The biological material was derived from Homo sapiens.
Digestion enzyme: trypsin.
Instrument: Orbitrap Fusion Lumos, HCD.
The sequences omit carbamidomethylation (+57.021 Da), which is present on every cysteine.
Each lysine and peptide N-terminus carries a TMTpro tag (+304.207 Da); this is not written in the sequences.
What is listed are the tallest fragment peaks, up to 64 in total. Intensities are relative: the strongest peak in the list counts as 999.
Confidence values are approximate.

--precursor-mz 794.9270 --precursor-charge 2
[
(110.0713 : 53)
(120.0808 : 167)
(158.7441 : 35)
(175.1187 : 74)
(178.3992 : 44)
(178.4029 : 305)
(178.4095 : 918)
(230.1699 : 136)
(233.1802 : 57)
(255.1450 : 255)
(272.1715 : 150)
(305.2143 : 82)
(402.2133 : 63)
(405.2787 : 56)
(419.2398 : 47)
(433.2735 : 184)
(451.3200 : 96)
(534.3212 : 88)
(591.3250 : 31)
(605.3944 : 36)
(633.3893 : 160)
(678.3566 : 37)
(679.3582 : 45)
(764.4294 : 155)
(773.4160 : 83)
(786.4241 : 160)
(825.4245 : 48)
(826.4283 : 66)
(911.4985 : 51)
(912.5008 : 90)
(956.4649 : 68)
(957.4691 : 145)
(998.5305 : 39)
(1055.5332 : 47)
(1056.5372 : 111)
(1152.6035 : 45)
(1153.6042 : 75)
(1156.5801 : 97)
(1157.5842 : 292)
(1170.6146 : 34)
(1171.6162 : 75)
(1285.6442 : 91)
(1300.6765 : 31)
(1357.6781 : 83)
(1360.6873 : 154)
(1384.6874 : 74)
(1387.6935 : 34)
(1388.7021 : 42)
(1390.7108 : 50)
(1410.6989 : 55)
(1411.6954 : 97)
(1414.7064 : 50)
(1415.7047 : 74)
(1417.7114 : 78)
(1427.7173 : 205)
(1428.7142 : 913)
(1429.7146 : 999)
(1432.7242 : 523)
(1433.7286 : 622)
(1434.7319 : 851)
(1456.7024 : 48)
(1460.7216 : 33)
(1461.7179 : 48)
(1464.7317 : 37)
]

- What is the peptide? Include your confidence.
  QTVMFSATFPR (very strong)

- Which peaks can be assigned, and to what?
  175.1187 is y1, 272.1715 is y2, 419.2398 is y3, 591.3250 is y5, 678.3566 is y6, 825.4245 is y7, 956.4649 is y8, 1055.5332 is y9, 1156.5801 is y10, 433.2735 is b1, 534.3212 is b2, 633.3893 is b3, 764.4294 is b4, 911.4985 is b5, 998.5305 is b6, 1170.6146 is b8, 255.1450 is y2-NH3, 402.2133 is y3-NH3, 1152.6035 is b8-H2O, 405.2787 is a1, 605.3944 is a3, 120.0808 is immonium F, 305.2143 is whole tag

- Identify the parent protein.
  Probable ATP-dependent RNA helicase DDX46 (DDX46, Q7L014), residues 555 to 565.